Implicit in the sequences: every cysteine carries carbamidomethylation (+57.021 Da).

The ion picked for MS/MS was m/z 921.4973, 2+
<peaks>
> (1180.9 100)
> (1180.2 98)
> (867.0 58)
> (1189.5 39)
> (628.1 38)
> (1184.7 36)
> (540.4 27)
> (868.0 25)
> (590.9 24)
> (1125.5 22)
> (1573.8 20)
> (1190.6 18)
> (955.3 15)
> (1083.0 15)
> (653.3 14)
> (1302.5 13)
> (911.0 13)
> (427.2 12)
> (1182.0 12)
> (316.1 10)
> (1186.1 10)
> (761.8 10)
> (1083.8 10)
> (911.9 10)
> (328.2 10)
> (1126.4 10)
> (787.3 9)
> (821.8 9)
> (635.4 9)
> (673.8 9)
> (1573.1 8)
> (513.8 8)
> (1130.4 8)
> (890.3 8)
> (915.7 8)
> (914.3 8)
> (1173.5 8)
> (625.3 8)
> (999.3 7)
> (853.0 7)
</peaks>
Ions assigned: 1189.5: y(10), 1302.5: y(11), 540.4: b(5), 653.3: b(6), 635.4: b(6)-H2O, 625.3: a(6), 1190.6: y(10) iso1
Best match: IPVMVIPTNEELM(ox)IAR
Estimated confidence: 60%
Neutral mass: 1840.980 Da

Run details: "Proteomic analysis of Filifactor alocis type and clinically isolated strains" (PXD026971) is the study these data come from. Sample species: Filifactor alocis. The study compares the whole proteomes of a Filifactor alocis reference strain and nine clinical oral isolates by label-free quantification, in triplicate cultures per strain. Strains carrying the RTX toxin gene ftxA are compared with strains lacking it. Sample details: material: cells; medium: fastidious anaerobe agar; time: 3 days; extract: tryptic digest (PreOmics iST). Cleavage enzyme: trypsin. The mass spectrometer used was Orbitrap Fusion, with HCD as the fragmentation method. The fragment scans are low resolution (about ±0.5 m/z).